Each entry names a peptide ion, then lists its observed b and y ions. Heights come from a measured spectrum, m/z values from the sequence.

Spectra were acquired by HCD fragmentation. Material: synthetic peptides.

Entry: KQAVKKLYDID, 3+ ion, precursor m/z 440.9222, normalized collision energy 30
134.045 : 100 (y1)
247.129 : 9 (y2)
257.161 : 4 (b2)
328.198 : 3 (b3)
342.232 : 3 (b6++)
398.774 : 6 (b7++)
427.266 : 7 (b4)
480.305 : 11 (b8++)
537.819 : 72 (b9++)
555.361 : 4 (b5)
594.361 : 15 (b10++)

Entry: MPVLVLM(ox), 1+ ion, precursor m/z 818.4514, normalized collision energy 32
166.053 : 18 (y1)
229.101 : 6 (b2)
279.137 : 40 (y2)
328.169 : 72 (b3)
378.206 : 9 (y3)
441.253 : 100 (b4)
491.290 : 11 (y4)
540.321 : 64 (b5)
653.405 : 14 (b6)

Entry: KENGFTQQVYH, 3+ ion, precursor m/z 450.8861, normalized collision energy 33
156.077 : 100 (y1)
258.145 : 2 (b2)
319.140 : 24 (y2)
339.166 : 4 (b6++)
372.188 : 2 (b3)
418.208 : 6 (y3)
429.209 : 8 (b4)
546.267 : 6 (y4)
576.278 : 8 (b5)
674.326 : 1 (y5)
677.325 : 2 (b6)

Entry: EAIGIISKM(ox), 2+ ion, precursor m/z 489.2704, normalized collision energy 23
166.053 : 10 (y1)
201.087 : 29 (b2)
294.148 : 7 (y2)
304.178 : 2 (y5++)
314.171 : 11 (b3)
332.689 : 3 (y6++)
371.193 : 11 (b4)
381.180 : 34 (y3)
389.231 : 29 (y7++)
424.749 : 1 (y8++)
484.277 : 12 (b5)
494.264 : 100 (y4)
597.361 : 3 (b6)
607.348 : 17 (y5)
664.370 : 84 (y6)
684.393 : 1 (b7)
777.454 : 21 (y7)
812.488 : 2 (b8)
848.491 : 1 (y8)

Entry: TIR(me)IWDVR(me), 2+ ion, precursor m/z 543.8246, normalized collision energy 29
189.135 : 7 (y1)
288.203 : 100 (y2)
702.393 : 2 (y5)
799.446 : 100 (b6)
898.515 : 4 (b7)

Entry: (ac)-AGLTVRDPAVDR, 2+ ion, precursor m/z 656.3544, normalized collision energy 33
175.119 : 38 (y1)
284.160 : 6 (b3)
290.146 : 2 (y2)
385.208 : 7 (b4)
557.304 : 100 (y5)
640.378 : 5 (b6)
672.331 : 5 (y6)
755.405 : 90 (b7)
923.495 : 8 (b9)
1022.563 : 6 (b10)
1137.590 : 30 (b11)

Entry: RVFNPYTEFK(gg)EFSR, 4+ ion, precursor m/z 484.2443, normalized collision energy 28
175.119 : 3 (y1)
256.177 : 10 (b2)
259.148 : 2 (b4++)
262.151 : 10 (y2)
307.674 : 4 (b5++)
390.704 : 5 (y5++)
403.245 : 19 (b3)
409.219 : 22 (y3)
439.730 : 2 (b7++)
464.238 : 19 (y6++)
466.238 : 1 (b10+++)
473.230 : 11 (y10+++)
517.288 : 100 (b4)
528.759 : 2 (y7++)
538.262 : 32 (y4)
577.785 : 2 (b9++)
579.283 : 28 (y8++)
660.815 : 8 (y9++)
709.341 : 15 (y10++)
777.404 : 2 (b6)
780.400 : 10 (y5)
927.468 : 14 (y6)
1007.495 : 1 (b8)
1056.511 : 3 (y7)
1157.559 : 3 (y8)

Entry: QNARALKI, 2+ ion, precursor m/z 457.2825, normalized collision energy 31
132.102 : 39 (y1)
243.109 : 11 (b2)
260.197 : 48 (y2)
391.735 : 42 (b7++)
470.247 : 6 (b4)
541.284 : 26 (b5)
600.419 : 8 (y5)
654.368 : 100 (b6)
671.456 : 29 (y6)
782.463 : 53 (b7)
785.499 : 42 (y7)

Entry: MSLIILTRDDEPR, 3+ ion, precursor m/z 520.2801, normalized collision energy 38
175.119 : 15 (y1)
219.080 : 11 (b2)
272.172 : 100 (y2)
332.164 : 5 (b3)
401.214 : 16 (y3)
444.712 : 3 (y7++)
501.254 : 10 (y8++)
516.241 : 9 (y4)
557.796 : 28 (y9++)
614.338 : 26 (y10++)
631.268 : 4 (y5)
670.880 : 22 (y11++)
714.396 : 46 (y12++)
1158.619 : 1 (b10)

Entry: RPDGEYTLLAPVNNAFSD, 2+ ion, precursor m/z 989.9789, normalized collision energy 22
221.077 : 3 (y2)
254.161 : 2 (b2)
368.145 : 8 (y3)
369.188 : 2 (b3)
439.182 : 2 (y4)
553.225 : 3 (y5)
555.252 : 2 (b5)
667.268 : 7 (y6)
713.870 : 1 (b13++)
718.315 : 4 (b6)
770.891 : 12 (b14++)
806.410 : 51 (b15++)
819.363 : 4 (b7)
863.389 : 93 (y8)
879.944 : 27 (b16++)
923.460 : 11 (b17++)
932.447 : 13 (b8)
934.427 : 36 (y9)
1045.531 : 43 (b9)
1047.510 : 7 (y10)
1116.568 : 100 (b10)
1160.595 : 2 (y11)
1261.642 : 1 (y12)
1312.690 : 9 (b12)
1426.733 : 4 (b13)
1540.775 : 2 (b14)
1611.812 : 4 (b15)

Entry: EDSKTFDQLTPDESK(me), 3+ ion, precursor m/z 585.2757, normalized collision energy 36
161.128 : 6 (y1)
245.077 : 3 (b2)
248.160 : 36 (y2)
295.145 : 22 (y5++)
332.109 : 1 (b3)
345.669 : 4 (y6++)
377.203 : 29 (y3)
460.204 : 1 (b4)
492.230 : 20 (y4)
561.251 : 3 (b5)
589.283 : 100 (y5)
690.330 : 41 (y6)
708.320 : 2 (b6)
803.415 : 10 (y7)
823.347 : 6 (b7)
951.405 : 6 (b8)
1046.500 : 2 (y9)